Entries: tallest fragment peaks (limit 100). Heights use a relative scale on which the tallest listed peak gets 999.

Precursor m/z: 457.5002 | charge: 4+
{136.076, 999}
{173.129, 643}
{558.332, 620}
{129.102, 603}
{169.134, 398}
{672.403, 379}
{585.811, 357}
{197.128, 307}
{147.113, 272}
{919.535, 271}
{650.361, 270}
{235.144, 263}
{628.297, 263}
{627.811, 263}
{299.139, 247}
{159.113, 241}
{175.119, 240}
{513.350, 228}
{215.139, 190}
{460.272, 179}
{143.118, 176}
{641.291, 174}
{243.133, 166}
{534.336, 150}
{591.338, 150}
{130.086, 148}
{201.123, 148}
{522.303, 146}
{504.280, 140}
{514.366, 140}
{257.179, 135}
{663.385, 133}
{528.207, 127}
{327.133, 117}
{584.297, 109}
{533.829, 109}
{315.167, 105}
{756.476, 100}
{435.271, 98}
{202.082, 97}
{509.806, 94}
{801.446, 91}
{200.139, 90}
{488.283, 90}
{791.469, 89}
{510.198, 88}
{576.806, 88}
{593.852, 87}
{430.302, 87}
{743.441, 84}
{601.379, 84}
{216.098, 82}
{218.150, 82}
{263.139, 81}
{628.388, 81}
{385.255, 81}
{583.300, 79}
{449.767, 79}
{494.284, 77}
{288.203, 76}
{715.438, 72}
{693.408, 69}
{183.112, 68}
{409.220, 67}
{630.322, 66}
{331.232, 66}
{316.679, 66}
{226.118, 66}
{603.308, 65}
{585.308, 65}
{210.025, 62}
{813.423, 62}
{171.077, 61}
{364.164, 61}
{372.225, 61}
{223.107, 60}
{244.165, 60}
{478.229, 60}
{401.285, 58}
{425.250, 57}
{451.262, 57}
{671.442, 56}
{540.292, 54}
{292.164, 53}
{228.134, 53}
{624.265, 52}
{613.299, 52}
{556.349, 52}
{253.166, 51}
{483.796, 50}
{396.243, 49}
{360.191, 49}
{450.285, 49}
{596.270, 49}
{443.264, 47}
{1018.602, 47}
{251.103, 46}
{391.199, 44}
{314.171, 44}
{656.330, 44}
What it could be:
1. YYSNLAPVYKDLRPK [near certain]
Theoretical neutral mass: 1825.9727 Da | Mass error: -0.5 ppm | Matched intensity: 37% | Backbone bonds with an ion: 10 of 14 | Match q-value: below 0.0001 | From protein: Failed axon connections homolog (NEMVEDRAFT_v1g98829, A7RZI7) | Position in protein: 118-132
Identified fragments: {"129.102": "y1-H2O", "130.086": "y1-NH3", "136.076": "Y immonium", "147.113": "y1", "244.165": "y2", "257.179": "y4 2+", "299.139": "a2", "315.167": "internal-SNL", "327.133": "b2", "360.191": "internal-PVY", "451.262": "y7-H2O 2+", "460.272": "y7 2+", "478.229": "internal-YSNL", "488.283": "internal-PVYK", "509.806": "y8 2+", "510.198": "b4-H2O", "513.350": "y4", "528.207": "b4", "558.332": "y9 2+", "593.852": "y10 2+", "613.299": "a5", "624.265": "b5-NH3", "641.291": "b5", "756.476": "y6", "919.535": "y7", "1018.602": "y8"}

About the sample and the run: Organism of origin: Nematostella vectensis. The proteins underwent trypsin digestion. The spectra come from Q Exactive, and fragmentation was by HCD.